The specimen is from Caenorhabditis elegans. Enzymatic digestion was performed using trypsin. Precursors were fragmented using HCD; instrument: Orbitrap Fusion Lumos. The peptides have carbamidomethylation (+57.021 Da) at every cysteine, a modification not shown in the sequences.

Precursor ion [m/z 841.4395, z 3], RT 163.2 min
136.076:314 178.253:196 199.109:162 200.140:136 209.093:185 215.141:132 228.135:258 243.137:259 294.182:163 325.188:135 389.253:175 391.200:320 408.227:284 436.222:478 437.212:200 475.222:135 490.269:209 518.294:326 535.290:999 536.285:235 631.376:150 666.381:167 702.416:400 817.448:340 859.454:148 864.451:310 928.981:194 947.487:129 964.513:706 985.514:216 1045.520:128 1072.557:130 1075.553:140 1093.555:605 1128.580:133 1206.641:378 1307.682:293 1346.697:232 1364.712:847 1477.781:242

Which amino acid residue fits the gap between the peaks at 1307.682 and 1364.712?
Taking the difference yields 57.030, in agreement with glycine (G), residue mass 57.021.

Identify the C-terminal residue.
Lysine (K)

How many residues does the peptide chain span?
22 residues in total.

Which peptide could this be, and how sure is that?
EPLNVLESYLGTLEFDAIENKK (prob. 0.99)

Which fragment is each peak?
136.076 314 imm Y
178.253 196 unknown
199.109 162 a2+
200.140 136 internal LN-CO
209.093 185 b2-H2O+
215.141 132 internal TL
228.135 258 internal LN
243.137 259 internal LE
294.182 163 unknown
325.188 135 internal PLN
389.253 175 y3+
391.200 320 unknown
408.227 284 unknown
436.222 478 b4-H2O+
437.212 200 unknown
475.222 135 unknown
490.269 209 unknown
518.294 326 y4+
535.290 999 b5-H2O+
536.285 235 unknown
631.376 150 y5+
666.381 167 b6+
702.416 400 y6+
817.448 340 y7+
859.454 148 unknown
864.451 310 y15++
928.981 194 y16++
947.487 129 y8-NH3+
964.513 706 y8+
985.514 216 y17++
1045.520 128 b9+
1072.557 130 unknown
1075.553 140 y9-H2O+
1093.555 605 y9+
1128.580 133 unknown
1206.641 378 y10+
1307.682 293 y11+
1346.697 232 y12-H2O+
1364.712 847 y12+
1477.781 242 y13+

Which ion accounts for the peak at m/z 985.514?
m/z 985.514 is labelled y17++, which refers to the last 17 residues (LESYLGTLEFDAIENKK), charge 2+.

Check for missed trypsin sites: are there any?
Missed after K21; count 1.

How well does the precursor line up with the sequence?
Calculation gives m/z 841.4390, hence an error of +0.6 ppm.

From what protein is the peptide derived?
Insulin-degrading enzyme (CELE_F44E7.4, O16249), residues 283 to 304.